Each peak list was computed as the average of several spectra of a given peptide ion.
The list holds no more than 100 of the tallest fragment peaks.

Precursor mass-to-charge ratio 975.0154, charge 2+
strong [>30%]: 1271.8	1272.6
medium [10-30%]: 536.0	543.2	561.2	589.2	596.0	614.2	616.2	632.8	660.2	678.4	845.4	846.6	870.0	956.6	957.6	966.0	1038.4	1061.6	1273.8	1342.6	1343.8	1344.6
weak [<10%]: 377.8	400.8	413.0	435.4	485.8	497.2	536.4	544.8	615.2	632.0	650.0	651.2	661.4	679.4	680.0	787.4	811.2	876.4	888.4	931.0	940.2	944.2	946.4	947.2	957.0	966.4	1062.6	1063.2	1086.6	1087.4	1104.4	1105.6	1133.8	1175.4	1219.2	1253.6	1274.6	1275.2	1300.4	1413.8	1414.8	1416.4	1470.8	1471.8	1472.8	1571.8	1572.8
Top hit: M[Oxidation]MVTGAAPISEPVLTFLR - 0.65 / MM[Oxidation]VTGAAPISEPVLTFLR - 0.35
Assigned peaks (first sequence): y3 435.4; y4 536.4; y7 845.4; y9 1061.6; y11 1271.8; y12 1342.6; y14 1470.8; y15 1571.8; b5 536.0; b7 678.4; b9 888.4; b11 1104.4; b13 1300.4; y11-H2O 1253.6; b6-H2O 589.2; b7-H2O 660.2; parent-H2O^2+ 966.0; b7 iso1 679.4; y7 iso1 846.6; y9 iso1 1062.6; b11 iso1 1105.6; y15 iso1 1572.8

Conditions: This sample is of Danio rerio origin. Fragmented using CID. Fragments were measured at unit resolution, so match them within 0.5 m/z.